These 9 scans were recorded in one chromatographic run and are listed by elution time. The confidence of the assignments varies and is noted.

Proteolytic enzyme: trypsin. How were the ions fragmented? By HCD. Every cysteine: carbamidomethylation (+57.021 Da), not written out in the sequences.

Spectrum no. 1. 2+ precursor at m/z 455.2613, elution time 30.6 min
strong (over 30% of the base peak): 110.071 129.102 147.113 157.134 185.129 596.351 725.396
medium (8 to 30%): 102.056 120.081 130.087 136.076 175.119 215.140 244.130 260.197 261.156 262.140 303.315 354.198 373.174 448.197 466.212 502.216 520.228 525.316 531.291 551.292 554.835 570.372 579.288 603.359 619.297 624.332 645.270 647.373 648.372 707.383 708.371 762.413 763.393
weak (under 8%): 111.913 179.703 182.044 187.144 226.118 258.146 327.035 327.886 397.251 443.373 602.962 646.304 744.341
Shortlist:
1. ALEAGAHIK	fairly confident, 90%
Chemical formula: C40H68N12O12 | Mass error: +0.1 ppm | Intensity explained: 55%
Identified fragments:
a(2)	157.134
y(1)-H2O	129.102
y(7)	725.396
b(2)	185.129
y(6)	596.351
imm. H	110.071
y(1)	147.113
y(1)-NH3	130.087
y(7)-H2O++	354.198
imm. E	102.056
y(5)	525.316
y(7)-H2O	707.383
y(7)-NH3	708.371
y(2)	260.197
y(3)	397.251

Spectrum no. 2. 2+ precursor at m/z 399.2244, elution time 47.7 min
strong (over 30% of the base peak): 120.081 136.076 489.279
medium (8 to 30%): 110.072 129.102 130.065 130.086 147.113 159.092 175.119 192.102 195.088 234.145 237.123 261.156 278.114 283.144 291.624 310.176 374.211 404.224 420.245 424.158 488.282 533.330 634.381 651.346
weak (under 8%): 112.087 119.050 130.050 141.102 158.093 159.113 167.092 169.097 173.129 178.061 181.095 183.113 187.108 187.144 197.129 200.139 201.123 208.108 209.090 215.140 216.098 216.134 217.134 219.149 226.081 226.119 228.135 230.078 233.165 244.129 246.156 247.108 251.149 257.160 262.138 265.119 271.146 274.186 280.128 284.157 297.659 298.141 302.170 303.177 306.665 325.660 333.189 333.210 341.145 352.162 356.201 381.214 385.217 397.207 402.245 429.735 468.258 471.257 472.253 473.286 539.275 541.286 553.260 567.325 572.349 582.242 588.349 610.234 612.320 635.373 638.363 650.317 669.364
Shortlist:
1. YTISVSK	fairly confident, 95%
Chemical formula: C36H60N8O12 | Mass error: +1.5 ppm | Intensity explained: 29%
Identified fragments:
imm. Y	136.076
y(1)-H2O	129.102
y(2)	234.145
a(2)	237.123
y(4)	420.245
y(5)	533.330
y(6)	634.381
y(1)	147.113
y(1)-NH3	130.086
y(2)-H2O	216.134
b(2)	265.119
b(2)-H2O	247.108
y(3)	333.210
internal TIS	302.170

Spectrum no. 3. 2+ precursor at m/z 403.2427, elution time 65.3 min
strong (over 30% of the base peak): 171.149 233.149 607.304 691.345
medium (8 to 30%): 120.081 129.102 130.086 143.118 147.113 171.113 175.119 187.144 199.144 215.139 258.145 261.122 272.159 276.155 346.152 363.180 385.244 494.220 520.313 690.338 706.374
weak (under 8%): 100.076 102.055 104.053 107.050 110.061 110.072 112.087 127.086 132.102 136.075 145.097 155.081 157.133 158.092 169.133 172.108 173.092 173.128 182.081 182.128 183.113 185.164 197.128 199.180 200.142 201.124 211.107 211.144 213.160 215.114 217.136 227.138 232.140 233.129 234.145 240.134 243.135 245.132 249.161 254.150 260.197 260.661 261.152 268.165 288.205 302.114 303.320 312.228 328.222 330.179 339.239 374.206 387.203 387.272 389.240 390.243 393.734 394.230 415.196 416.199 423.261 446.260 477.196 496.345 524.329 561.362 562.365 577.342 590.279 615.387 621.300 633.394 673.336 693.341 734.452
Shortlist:
1. ATLPYIK	fairly confident, 90%
Chemical formula: C39H64N8O10 | Mass error: -4.6 ppm | Intensity explained: 13%
Identified fragments:
y(4)	520.313
y(1)-H2O	129.102
y(1)	147.113
y(1)-NH3	130.086
imm. Y	136.075
a(2)	145.097
y(2)	260.197
y(5)	633.394
b(2)	173.092
y(3)	423.261
y(6)	734.452
b(3)-H2O	268.165
y(4)++	260.661
b(2)-H2O	155.081

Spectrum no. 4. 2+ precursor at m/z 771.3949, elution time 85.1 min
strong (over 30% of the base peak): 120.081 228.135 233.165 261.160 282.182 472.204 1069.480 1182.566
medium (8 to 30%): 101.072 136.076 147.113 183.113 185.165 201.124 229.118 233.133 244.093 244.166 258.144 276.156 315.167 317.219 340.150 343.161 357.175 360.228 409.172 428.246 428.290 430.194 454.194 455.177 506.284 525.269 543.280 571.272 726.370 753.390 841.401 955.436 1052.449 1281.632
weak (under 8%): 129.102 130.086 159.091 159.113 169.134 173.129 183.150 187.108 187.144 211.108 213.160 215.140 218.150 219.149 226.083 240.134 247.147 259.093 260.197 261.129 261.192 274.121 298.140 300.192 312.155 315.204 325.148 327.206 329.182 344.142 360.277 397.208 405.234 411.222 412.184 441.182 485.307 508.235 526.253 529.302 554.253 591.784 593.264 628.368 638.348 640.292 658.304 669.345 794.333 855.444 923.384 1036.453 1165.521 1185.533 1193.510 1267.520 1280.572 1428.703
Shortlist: none found

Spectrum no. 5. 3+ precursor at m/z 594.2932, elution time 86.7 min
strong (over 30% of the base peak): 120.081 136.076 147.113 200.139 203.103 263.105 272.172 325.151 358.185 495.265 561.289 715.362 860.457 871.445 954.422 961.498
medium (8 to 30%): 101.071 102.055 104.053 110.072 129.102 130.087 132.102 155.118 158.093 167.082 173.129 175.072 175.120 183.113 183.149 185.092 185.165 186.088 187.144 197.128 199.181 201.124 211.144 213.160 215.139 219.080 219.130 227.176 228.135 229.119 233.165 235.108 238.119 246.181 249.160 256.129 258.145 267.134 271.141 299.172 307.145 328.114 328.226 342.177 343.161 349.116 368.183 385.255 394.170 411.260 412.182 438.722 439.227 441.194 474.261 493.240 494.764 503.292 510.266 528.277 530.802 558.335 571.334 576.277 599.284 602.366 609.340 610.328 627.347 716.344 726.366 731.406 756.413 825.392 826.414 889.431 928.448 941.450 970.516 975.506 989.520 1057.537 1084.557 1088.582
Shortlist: none found

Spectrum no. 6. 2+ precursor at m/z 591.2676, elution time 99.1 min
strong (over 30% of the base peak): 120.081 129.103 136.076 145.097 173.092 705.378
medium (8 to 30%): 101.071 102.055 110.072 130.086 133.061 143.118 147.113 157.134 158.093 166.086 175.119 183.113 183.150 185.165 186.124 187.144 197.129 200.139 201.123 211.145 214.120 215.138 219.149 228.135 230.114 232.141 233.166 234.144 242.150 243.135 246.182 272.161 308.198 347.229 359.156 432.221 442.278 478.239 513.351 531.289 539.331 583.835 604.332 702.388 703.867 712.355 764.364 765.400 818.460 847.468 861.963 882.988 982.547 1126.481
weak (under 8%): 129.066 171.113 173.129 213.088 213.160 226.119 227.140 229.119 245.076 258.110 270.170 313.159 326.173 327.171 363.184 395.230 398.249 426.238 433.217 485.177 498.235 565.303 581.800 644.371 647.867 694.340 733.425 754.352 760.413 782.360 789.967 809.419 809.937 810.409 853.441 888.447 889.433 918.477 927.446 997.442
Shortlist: none found

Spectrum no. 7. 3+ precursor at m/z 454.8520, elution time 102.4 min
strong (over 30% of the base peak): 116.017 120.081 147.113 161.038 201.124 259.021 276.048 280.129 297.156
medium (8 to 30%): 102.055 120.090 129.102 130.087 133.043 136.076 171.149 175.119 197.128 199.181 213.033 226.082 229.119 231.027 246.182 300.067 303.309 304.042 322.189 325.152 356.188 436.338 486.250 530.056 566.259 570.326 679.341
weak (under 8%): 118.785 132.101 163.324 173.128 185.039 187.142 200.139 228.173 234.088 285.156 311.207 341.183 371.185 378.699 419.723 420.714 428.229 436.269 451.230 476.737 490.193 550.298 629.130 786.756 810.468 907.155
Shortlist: none found

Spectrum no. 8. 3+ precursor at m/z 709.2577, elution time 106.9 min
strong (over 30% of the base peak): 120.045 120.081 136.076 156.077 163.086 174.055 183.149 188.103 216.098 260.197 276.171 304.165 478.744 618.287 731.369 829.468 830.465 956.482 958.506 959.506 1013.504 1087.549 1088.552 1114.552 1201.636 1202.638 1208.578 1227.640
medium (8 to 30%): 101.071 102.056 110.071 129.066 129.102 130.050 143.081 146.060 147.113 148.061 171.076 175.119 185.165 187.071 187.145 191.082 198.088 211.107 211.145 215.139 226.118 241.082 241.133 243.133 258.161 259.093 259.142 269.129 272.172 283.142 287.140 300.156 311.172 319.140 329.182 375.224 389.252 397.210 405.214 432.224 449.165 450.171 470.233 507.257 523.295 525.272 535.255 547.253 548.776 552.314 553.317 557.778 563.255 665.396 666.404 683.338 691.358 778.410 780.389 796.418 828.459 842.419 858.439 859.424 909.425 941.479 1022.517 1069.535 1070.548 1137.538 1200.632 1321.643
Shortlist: no peptide assigned

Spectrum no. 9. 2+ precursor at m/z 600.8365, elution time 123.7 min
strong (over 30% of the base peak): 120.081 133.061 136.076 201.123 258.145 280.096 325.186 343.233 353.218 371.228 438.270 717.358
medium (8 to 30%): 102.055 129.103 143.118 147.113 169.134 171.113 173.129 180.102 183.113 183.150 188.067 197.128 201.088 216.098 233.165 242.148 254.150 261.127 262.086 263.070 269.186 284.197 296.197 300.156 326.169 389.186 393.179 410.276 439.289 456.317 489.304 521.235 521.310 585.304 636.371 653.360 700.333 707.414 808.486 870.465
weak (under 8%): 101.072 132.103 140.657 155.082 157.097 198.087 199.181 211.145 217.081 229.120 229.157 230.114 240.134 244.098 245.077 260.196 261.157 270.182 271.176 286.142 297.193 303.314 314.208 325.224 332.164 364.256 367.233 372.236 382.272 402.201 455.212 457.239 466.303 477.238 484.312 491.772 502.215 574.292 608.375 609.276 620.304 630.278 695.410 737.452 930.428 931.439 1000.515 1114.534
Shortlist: no reliable match